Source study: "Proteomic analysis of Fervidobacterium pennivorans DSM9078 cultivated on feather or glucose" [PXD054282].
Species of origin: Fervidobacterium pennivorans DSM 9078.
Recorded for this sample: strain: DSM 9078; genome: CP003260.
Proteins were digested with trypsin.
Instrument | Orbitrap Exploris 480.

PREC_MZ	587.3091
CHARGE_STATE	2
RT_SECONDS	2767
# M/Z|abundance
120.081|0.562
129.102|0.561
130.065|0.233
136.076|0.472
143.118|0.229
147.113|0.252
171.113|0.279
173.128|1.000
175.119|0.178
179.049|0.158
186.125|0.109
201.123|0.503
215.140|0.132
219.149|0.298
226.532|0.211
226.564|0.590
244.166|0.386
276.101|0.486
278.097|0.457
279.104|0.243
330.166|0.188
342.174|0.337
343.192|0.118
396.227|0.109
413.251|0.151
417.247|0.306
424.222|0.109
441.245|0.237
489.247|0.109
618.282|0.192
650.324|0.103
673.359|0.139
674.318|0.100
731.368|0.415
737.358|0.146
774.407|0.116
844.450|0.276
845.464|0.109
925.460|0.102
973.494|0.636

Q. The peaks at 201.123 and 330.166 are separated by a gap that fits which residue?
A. The difference is 129.043, which corresponds to glutamate (E), residue mass 129.043.

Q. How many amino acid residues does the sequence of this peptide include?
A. 10 residues in total.

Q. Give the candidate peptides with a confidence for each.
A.
1) TVEILENAER - very strong

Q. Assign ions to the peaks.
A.
a2	173.128
y1	175.119
b2	201.123
b3	330.166
y4	489.247
y5	618.282
y6	731.368
y7	844.450
y8	973.494